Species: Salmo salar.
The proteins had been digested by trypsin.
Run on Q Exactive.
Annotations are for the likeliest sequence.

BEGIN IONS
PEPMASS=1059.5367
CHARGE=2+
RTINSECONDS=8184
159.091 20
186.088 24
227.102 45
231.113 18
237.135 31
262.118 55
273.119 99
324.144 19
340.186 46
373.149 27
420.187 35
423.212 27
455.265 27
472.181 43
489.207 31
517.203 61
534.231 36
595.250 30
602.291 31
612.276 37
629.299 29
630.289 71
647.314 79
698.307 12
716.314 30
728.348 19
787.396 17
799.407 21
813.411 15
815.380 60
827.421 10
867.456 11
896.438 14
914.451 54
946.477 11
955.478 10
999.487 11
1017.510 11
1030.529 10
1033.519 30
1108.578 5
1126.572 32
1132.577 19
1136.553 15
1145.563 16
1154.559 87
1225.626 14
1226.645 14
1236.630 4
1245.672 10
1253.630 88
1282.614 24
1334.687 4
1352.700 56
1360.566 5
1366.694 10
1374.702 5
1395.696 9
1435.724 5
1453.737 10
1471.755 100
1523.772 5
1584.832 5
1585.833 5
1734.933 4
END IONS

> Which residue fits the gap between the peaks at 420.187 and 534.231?
Gap: 114.044 | Match: asparagine (N) | Residue mass: 114.043

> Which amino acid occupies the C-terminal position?
Threonine [T].

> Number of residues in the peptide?
Number of residues: 19.

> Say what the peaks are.
159.091 → Imm-W
273.119 → b3
340.186 → int. LPE
420.187 → b4
423.212 → int. WHV
455.265 → y4
517.203 → b5-NH3
534.231 → b5
629.299 → b6-H2O
630.289 → b6-NH3
647.314 → b6
799.407 → y7
946.477 → y8
1132.577 → y10
1245.672 → y11
1374.702 → y12
1453.737 → y13-H2O
1471.755 → y13
1584.832 → y14
1585.833 → y14 iso1

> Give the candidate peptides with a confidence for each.
SGQFNLPEIVSFGTWHVVT (very high)